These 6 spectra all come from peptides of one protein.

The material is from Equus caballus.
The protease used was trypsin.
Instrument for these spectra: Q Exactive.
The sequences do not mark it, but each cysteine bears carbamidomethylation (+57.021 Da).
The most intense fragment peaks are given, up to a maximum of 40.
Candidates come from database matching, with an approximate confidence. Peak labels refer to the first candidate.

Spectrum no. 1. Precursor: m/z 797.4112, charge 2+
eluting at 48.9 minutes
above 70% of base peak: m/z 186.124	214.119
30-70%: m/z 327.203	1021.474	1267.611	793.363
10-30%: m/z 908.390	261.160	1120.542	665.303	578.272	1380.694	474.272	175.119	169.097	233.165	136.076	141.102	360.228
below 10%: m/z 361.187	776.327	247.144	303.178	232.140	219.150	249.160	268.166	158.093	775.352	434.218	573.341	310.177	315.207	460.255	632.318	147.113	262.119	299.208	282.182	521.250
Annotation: 175.12 (y1); 232.14 (y2); 303.18 (y3); 434.22 (y4); 521.25 (y5); 578.27 (y6); 665.30 (y7); 793.36 (y8); 908.39 (y9); 1021.47 (y10); 1120.54 (y11); 1267.61 (y12); 1380.69 (y13); 214.12 (b2); 327.20 (b3); 474.27 (b4); 573.34 (b5); 158.09 (y1-NH3); 775.35 (y8-H2O); 310.18 (b3-NH3); 186.12 (a2); 299.21 (a3); 219.15 (int FV-CO); 233.17 (int IF-CO); 247.14 (int FV); 261.16 (int IF); 360.23 (int VIF)
ID: NVIFVIDQSGSMAGR
Assignment confidence: 0.90

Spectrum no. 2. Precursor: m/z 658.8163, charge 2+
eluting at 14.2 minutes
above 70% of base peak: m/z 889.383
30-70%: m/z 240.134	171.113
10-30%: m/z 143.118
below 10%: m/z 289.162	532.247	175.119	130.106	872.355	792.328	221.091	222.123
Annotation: 175.12 (y1); 289.16 (y2); 532.25 (y4); 792.33 (y6); 889.38 (y7); 171.11 (b2); 872.36 (y7-NH3); 143.12 (a2)
ID: VAEKPMENENR
Assignment confidence: 0.99

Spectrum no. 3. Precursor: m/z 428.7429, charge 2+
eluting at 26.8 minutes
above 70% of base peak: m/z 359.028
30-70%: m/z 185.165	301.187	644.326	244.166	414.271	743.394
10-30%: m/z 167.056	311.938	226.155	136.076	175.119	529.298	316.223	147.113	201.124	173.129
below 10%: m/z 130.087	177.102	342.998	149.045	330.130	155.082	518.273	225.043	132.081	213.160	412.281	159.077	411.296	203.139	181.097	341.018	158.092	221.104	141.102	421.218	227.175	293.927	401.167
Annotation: 147.11 (y1); 244.17 (y2); 301.19 (y3); 414.27 (y4); 529.30 (y5); 644.33 (y6); 743.39 (y7); 213.16 (b2); 130.09 (y1-NH3); 226.16 (y2-H2O); 185.17 (a2); 155.08 (int GP); 330.13 (int VDD); 401.17 (int DDLG)
ID: IVDDLGPK
Assignment confidence: 0.99

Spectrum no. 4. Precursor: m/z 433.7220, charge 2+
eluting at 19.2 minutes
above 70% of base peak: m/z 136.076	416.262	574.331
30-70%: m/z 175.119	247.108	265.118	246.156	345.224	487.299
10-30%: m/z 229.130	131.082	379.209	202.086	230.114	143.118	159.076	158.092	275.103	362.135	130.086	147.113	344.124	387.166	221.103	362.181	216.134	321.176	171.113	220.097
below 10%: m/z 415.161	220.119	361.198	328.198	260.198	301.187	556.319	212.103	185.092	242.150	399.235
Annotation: 175.12 (y1); 246.16 (y2); 345.22 (y3); 416.26 (y4); 487.30 (y5); 574.33 (y6); 158.09 (y1-NH3); 229.13 (y2-NH3); 328.20 (y3-NH3); 399.24 (y4-NH3); 556.32 (y6-H2O); 275.10 (b2-H2O); 362.14 (b3-H2O); 265.12 (a2); 131.08 (int SA-CO); 143.12 (int AV-CO); 159.08 (int SA); 171.11 (int AV); 212.10 (int SAA-H2O); 230.11 (int SAA); 242.15 (int AAV); 136.08 (imm(Y))
ID: EYSAAVAR
Assignment confidence: 0.99

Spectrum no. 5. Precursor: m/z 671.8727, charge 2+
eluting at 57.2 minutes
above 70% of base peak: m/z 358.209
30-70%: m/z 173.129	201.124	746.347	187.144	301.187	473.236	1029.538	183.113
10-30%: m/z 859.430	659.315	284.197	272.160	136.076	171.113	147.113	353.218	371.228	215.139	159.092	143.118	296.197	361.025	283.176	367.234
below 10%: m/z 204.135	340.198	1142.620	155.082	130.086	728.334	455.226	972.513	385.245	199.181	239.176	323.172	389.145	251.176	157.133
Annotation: 147.11 (y1); 204.14 (y2); 301.19 (y3); 358.21 (y4); 473.24 (y5); 659.32 (y6); 746.35 (y7); 859.43 (y8); 972.51 (y9); 1029.54 (y10); 1142.62 (y11); 201.12 (b2); 371.23 (b4); 130.09 (y1-NH3); 283.18 (y3-H2O); 340.20 (y4-H2O); 455.23 (y5-H2O); 728.33 (y7-H2O); 183.11 (b2-H2O); 296.20 (b3-H2O); 353.22 (b4-H2O); 173.13 (a2); 143.12 (int IG-CO); 155.08 (int GP); 171.11 (int IG); 187.14 (int TI-CO); 215.14 (int TI); 272.16 (int TIG); 284.20 (int IGL); 385.25 (int TIGL); 389.15 (int SWD); 159.09 (imm(W))
ID: VTIGLLSWDGPGK
Assignment confidence: 0.99

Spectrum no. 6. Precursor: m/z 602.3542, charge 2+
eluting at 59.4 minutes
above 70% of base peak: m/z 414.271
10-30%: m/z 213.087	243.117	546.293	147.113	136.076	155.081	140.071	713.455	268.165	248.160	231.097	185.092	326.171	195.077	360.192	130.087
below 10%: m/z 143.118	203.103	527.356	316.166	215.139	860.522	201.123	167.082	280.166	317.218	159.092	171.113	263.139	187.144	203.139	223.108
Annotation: 147.11 (y1); 317.22 (y3); 414.27 (y4); 527.36 (y5); 713.46 (y7); 860.52 (y8); 231.10 (b2); 130.09 (y1-NH3); 213.09 (b2-H2O); 326.17 (b3-H2O); 203.10 (a2); 143.12 (int GL-CO); 155.08 (int PG); 171.11 (int GL); 187.14 (int TL-CO); 215.14 (int TL); 268.17 (int IPG)
ID: ETLFSVIPGLK
Assignment confidence: 0.99

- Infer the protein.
  Inter-alpha-trypsin inhibitor heavy chain 4 (ITIH4, A0A3Q2H3F6).

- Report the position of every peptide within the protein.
  EYSAAVAR (180-187), NVIFVIDQSGSMAGR (350-364), IVDDLGPK (376-383), VAEKPMENENR (680-690), ETLFSVIPGLK (870-880), VTIGLLSWDGPGK (897-909).

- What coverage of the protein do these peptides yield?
  Residues covered: 66; residues in the protein: 984; coverage: 7%.